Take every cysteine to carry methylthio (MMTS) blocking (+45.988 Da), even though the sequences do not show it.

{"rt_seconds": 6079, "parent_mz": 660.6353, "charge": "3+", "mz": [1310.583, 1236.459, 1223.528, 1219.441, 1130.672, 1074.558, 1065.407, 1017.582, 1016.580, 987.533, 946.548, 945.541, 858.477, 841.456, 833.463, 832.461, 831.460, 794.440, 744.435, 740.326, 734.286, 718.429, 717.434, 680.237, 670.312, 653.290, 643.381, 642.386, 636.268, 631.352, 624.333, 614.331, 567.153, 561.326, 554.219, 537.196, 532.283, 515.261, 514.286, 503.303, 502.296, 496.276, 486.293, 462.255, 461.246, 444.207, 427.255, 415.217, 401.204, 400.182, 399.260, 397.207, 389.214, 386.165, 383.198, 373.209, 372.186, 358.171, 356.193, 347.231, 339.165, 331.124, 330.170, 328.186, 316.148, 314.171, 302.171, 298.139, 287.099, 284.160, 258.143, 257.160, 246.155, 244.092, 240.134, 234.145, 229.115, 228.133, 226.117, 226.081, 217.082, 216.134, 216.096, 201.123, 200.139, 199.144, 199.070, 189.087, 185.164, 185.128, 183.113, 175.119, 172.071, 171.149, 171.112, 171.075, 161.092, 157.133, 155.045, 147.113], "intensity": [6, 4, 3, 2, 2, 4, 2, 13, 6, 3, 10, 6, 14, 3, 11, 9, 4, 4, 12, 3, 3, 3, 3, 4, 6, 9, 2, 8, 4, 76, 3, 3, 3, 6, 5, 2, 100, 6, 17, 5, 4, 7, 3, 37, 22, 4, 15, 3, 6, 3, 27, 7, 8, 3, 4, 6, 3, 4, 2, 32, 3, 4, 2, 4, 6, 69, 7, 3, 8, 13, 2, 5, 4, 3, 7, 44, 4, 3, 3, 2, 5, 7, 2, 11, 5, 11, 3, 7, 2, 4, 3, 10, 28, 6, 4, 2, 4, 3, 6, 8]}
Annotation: 175.119 [y1 +R], 246.155 [y2 +A], 461.246 [y4 +NT], 532.283 [y5 +A], 631.352 [y6 +V], 744.435 [y7 +L], 858.477 [y8 +N], 1074.558 [y10 +SE], 1310.583 [y12 +SC], 172.071 [b2 +GN], 400.182 [b4 +ID], 670.312 [b7 +GNV], 1236.459 [b12], 515.261 [y5-NH3], 614.331 [y6-NH3], 841.456 [y8-NH3], 155.045 [b2-NH3], 554.219 [b6-NH3], 653.290 [b7-NH3], 740.326 [b8-NH3], 1219.441 [b12-NH3], 257.160 [a3], 372.186 [a4], 287.099 [int(DGN)], 331.124 [int(SEN)], 358.171 [int(GNVS)], 386.165 [int(DGNV)], 444.207 [int(SENL)]
ID: GNIDGNVSCSENLVANTAR
P(correct): 0.99
Competing matches: none close
Modified residues: only the fixed ones | Error: +0.2 ppm | Share of listed intensity explained: 39% | Bonds covered: 11 of 18 | Protein match: PHD finger protein 3 (PHF3, Q92576) | Species: Homo sapiens

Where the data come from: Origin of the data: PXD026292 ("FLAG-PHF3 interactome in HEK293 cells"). The sample material stems from Homo sapiens. Recorded for this sample: strain: HEK293T; material: cells (anti-FLAG immunoprecipitate); time: 48 h after transfection. The peptides come from proteins digested with trypsin. The spectra come from Q Exactive, and fragmentation was by HCD.